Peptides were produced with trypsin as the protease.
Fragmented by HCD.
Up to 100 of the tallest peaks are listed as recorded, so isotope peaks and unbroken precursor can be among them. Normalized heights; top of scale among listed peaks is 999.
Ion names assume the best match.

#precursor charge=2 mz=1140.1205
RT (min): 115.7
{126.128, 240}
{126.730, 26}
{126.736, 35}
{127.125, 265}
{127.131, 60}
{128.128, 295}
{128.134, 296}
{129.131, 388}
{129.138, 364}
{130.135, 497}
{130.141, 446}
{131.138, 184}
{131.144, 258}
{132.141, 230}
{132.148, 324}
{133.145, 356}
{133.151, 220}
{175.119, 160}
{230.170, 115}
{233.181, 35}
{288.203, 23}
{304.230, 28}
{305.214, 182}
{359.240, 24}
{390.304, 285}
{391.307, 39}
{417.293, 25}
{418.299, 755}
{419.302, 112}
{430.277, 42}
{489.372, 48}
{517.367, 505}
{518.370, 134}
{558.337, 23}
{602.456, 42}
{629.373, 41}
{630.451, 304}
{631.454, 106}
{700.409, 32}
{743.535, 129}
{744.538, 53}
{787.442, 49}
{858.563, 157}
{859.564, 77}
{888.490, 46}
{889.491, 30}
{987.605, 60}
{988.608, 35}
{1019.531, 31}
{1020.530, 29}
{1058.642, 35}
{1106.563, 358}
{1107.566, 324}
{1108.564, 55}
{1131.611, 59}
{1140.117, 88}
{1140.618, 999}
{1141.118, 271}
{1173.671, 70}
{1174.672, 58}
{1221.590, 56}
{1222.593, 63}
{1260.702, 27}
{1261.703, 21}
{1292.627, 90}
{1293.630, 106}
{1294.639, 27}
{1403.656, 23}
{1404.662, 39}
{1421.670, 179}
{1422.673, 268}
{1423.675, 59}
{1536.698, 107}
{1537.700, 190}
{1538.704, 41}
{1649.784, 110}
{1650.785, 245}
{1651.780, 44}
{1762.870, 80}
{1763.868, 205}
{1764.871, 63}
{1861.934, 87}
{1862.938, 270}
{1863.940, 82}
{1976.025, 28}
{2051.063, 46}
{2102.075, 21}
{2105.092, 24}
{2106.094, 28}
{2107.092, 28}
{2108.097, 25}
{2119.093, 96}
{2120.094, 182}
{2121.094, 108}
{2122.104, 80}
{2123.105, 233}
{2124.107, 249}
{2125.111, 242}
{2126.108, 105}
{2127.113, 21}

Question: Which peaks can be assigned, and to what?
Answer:
418.299,b1
517.367,b2
130.135,reporter
130.141,reporter
129.131,reporter
129.138,reporter
1106.563,y11
133.145,reporter
132.148,reporter
1107.566,y11 isotope
630.451,b3
128.134,reporter
128.128,reporter
390.304,a1
1422.673,y14 isotope
127.125,reporter
131.144,reporter
126.128,reporter
132.141,reporter
133.151,reporter
1537.700,y15 isotope
131.138,reporter
305.214,tag ion
1421.670,y14
175.119,y1
858.563,b5
518.370,b2 isotope
743.535,b4
419.302,b1 isotope
1649.784,y16
1536.698,y15
1293.630,y13 isotope
631.454,b3 isotope
1292.627,y13
1140.117,parent 2+
1861.934,y18
1762.870,y17
859.564,b5 isotope
1173.671,b8
1222.593,y12 isotope
987.605,b6
127.131,reporter
1423.675,y14 2nd isotope
1131.611,parent-NH3 2+
1174.672,b8 isotope
1221.590,y12
1108.564,y11 2nd isotope
744.538,b4 isotope
787.442,y8
489.372,a2
888.490,y9
430.277,y4
602.456,a3
629.373,y6
1538.704,y15 2nd isotope
391.307,a1 isotope
1404.662,y14-H2O isotope
988.608,b6 isotope
1058.642,b7
700.409,y7
1019.531,y10
889.491,y9 isotope
1020.530,y10 isotope
1260.702,b9
1294.639,y13 2nd isotope
359.240,y3
558.337,y5
288.203,y2
1403.656,y14-H2O
1261.703,b9 isotope

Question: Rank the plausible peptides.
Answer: [+304.2071]-IVILDEADSMTSAAQAALR (99%)